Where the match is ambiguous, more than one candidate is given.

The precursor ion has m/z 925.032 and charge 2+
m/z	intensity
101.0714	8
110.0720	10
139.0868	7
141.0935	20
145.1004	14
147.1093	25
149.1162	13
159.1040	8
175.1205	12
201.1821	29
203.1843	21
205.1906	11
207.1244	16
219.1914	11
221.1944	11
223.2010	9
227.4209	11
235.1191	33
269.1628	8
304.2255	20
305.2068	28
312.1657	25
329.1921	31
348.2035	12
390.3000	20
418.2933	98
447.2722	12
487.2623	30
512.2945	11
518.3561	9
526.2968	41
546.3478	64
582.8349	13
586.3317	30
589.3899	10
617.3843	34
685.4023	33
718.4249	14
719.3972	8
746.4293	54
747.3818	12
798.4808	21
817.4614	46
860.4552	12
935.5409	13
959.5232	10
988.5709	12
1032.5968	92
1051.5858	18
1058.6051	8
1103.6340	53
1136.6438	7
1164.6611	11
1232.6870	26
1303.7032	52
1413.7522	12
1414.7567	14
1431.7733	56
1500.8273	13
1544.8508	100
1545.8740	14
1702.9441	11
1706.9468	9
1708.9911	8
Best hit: [iTRAQ8plex]-LQAEAPHIVVGTPGR [0.99]
Elemental formula: C75[13C]7H137N24[15N]O23; Theoretical neutral mass: 1848.0524 Da; Share of listed intensity explained: 67%; Bonds covered: 12 of 14; Measured neutral mass: 1848.049 Da; Order taken from the database: G11-T12, P13-G14
Peak labels:
ion	m/z
Imm-Q	101.0714
Imm-H	110.0720
y1	175.1205
internal PH-CO	207.1244
internal PH	235.1191
y3-NH3	312.1657
y3	329.1921
internal PHI	348.2035
a1	390.3000
b1	418.2933
internal PHIV	447.2722
y5	487.2623
a2	518.3561
b7++	526.2968
b2	546.3478
b8++	582.8349
y6	586.3317
a3	589.3899
b3	617.3843
y7	685.4023
b4	746.4293
y8	798.4808
b5	817.4614
y9	935.5409
y10	1032.5968
b7	1051.5858
y11	1103.6340
b8	1164.6611
y12	1232.6870
y13	1303.7032
y14-H2O	1413.7522
y14-NH3	1414.7567
y14	1431.7733

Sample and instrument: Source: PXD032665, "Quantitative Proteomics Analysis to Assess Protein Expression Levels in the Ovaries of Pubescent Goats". Sampled organism(s): Capra hircus. Sample conditions: strain: Anhui white goat; material: ovary; itraq mix: prepubertal and pubertal ovaries. The protease used was trypsin. Instrument = Q Exactive HF.